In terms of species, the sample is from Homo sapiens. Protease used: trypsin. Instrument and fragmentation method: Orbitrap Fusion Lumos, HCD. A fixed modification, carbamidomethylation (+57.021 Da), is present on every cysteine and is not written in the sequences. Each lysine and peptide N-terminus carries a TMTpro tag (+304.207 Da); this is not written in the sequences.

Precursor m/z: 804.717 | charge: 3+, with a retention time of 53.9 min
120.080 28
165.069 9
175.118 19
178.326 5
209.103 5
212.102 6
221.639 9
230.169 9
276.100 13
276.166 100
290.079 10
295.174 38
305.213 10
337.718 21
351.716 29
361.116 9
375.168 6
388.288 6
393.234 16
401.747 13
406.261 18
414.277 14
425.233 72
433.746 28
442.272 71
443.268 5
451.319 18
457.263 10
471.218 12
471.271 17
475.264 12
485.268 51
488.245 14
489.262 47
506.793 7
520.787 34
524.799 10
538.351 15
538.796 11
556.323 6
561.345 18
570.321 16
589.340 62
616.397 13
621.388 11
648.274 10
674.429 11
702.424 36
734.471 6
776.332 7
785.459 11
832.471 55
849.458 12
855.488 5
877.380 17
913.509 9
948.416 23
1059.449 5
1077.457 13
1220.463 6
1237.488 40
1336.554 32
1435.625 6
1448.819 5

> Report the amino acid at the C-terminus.
Arginine, i.e. R.

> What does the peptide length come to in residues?
Residue count: 17.

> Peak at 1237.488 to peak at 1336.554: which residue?
The distance between the peaks is 99.066, which fits the residue mass of valine (V), 99.068.

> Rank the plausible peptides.
HFIM[+15.9949]QVVCEATQCPDTR
ID confidence: 0.99

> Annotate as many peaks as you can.
120.080 immonium F
175.118 y_1+
221.639 b_1++
276.100 int M[+15.9949]Q
276.166 y_2+
290.079 int CE
295.174 b_2++
305.213 intact tag
351.716 b_3++
361.116 int CEA
375.168 int M[+15.9949]QV
414.277 a_1+
425.233 b_4++
442.272 b_1+
471.218 y_4-NH3+
488.245 y_4+
489.262 b_5++
538.796 b_6++
561.345 a_2+
589.340 b_2+
648.274 y_5+
674.429 a_3+
702.424 b_3+
776.332 y_6+
785.459 b_4-CH4SO+
849.458 b_4+
877.380 y_7+
948.416 y_8+
1059.449 y_9-H2O+
1077.457 y_9+
1220.463 y_10-NH3+
1237.488 y_10+
1336.554 y_11+
1435.625 y_12+

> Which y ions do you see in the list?
y1, y2, y4, y5, y6, y7, y8, y9, y10, y11 and y12.

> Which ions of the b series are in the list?
b1, b2, b3, b4, b5 and b6.

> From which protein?
Importin subunit beta-1 (KPNB1, Q14974), residues 216 to 232.

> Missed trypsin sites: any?
No missed sites.